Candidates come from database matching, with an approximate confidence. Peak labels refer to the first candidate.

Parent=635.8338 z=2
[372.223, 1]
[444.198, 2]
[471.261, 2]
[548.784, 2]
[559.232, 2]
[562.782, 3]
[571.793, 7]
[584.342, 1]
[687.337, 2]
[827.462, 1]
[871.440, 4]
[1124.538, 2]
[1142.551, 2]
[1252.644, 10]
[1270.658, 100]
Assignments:
444.198 y3
559.232 y4
687.337 y5
871.440 y7
1142.551 y10
571.793 y10++
471.261 b5
584.342 b6
827.462 b8
1124.538 b10
562.782 b10++
1270.658 parent
Potential peptides:
- KGDVAIKDC[Carbamidomethyl]HK (prob. 0.99)
PTMs: carbamidomethylation on C9
Calculated monoisotopic mass: 1269.6500 Da
Cleavages seen: 7 of 10
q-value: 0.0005
Precursor neutral mass: 1269.653 Da
Stretches of unproven order: G2-V4, C9-H10

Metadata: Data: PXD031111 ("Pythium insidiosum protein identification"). Species: Pythium sp. PV So7. Cell-free culture filtrate from Sabouraud dextrose broth cultures (7 days), concentrated, separated by SDS-PAGE, gel lanes cut and in-gel trypsin digested; nano-LC C18 (45 min gradient), micrOTOF-Q II data-dependent MS/MS; Mascot search against the Pi-S genome. Conditions of this sample: strain: Pi-S; material: cell-free culture filtrate; medium: Sabouraud dextrose broth; time: 7 days; treatment: 37 °C (body temperature). Digested with trypsin. The peptides were measured on Bruker Daltonics micrOTOF series.